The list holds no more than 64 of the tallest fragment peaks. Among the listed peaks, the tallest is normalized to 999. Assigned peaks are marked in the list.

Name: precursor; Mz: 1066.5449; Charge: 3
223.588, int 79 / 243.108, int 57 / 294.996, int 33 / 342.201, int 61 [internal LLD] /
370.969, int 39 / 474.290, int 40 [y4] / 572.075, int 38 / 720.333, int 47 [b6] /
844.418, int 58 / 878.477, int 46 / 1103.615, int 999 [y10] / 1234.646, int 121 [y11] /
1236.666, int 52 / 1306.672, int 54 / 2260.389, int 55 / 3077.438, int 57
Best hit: EAYKNNNNYDLVLLDIAMPQFSGLDVLK
Probability correct: 0.60
Lower-ranked matches: none found
Observed mass: 3196.613 Da

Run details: The sample derives from Nitrososphaera viennensis EN76. The sample: strain: EN76; material: cells; treatment: copper limitation (TETA chelator); time: 13 days; extract: TRIzol protein extract. Protease for the digest: trypsin. Measured on Q Exactive Plus. Processing: isotope clusters collapsed and converted to charge 1; other peaks left as measured.